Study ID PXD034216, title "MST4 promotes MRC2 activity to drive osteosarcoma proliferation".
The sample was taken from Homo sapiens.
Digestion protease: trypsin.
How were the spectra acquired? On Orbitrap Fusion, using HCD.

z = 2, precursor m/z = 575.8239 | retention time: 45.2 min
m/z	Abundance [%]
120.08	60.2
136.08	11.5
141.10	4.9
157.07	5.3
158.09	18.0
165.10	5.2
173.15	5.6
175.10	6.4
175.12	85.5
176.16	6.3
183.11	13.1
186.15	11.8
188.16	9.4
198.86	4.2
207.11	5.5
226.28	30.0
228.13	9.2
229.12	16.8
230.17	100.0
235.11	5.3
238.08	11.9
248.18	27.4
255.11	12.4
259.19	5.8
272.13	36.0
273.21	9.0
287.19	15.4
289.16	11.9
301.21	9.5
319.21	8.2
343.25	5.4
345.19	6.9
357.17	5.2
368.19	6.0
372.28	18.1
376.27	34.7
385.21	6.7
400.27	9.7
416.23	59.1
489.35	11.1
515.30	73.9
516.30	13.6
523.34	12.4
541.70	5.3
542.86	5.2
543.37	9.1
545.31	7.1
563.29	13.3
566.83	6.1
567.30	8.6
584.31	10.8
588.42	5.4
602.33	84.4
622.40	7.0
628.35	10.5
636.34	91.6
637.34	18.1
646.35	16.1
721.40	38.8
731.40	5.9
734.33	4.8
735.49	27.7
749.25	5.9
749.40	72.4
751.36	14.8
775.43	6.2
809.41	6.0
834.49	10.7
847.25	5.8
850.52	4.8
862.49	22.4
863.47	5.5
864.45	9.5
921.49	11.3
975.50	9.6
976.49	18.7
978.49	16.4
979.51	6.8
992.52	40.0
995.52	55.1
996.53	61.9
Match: (tmt)-GLDSFLNR
Confidence in the match: 0.99
Modified residues: a TMT 6/10/11-plex tag on the N-terminus
Elemental formula: C48[13C]4H84N13[15N]O15
Theoretical neutral mass: 1149.6345 Da
Precursor error: -1.1 ppm
Explained intensity: 53%
Cleavages seen: 7 of 7
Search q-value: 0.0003
Precursor neutral mass: 1149.633 Da
Matched peaks:
| m/z | ion |
|---|---|
| 230.17 | intact tag |
| 636.34 | y(5) |
| 175.12 | y(1) |
| 602.33 | b(4) |
| 515.30 | b(3) |
| 749.40 | b(5) |
| 120.08 | imm(F) |
| 721.40 | a(5) |
| 272.13 | y(2)-NH3 |
| 862.49 | b(6) |
| 372.28 | a(2) |
| 158.09 | y(1)-NH3 |
| 229.12 | LD internal |
| 287.19 | b(1) |
| 751.36 | y(6) |
| 289.16 | y(2) |
| 584.31 | b(4)-H2O |
| 834.49 | a(6) |
| 400.27 | b(2) |
| 864.45 | y(7) |
| 228.13 | LN internal |
| 567.30 | precursor-NH3++ |
| 385.21 | y(3)-NH3 |
| 259.19 | a(1) |
| 207.11 | SF-CO internal |
| 235.11 | SF internal |
| 734.33 | y(6)-NH3 |